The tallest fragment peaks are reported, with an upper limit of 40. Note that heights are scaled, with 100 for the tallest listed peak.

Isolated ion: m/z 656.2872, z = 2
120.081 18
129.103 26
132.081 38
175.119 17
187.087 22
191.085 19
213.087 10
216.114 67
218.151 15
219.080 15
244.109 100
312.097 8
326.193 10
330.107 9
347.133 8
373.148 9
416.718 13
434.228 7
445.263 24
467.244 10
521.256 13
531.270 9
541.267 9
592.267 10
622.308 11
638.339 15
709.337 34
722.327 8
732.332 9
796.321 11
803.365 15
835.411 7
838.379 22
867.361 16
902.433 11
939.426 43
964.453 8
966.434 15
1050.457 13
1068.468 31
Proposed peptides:
- GWETESTSSEAK [confident, 99%]
PTMs: none; Chemical formula: C54H82N14O24; Theoretical neutral mass: 1310.5626 Da; Share of listed intensity explained: 52%; Backbone bonds with an ion: 8 of 11; Source protein: Ubiquitin carboxyl-terminal hydrolase 54 (Usp54, Q8BL06); Position in protein: 496-507
Fragment matches: 129.103: y1-18, 216.114: a2, 218.151: y2, 244.109: b2, 373.148: b3, 434.228: y4, 521.256: y5, 622.308: y6, 709.337: y7, 838.379: y8, 939.426: y9, 1050.457: y10-18, 1068.468: y10

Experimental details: This sample is of Mus musculus origin. Sample details: material: nuclear extract; extract: GFP-trap immunoprecipitate. Protease used: trypsin. Instrument: Q Exactive HF-X (fragmentation by HCD).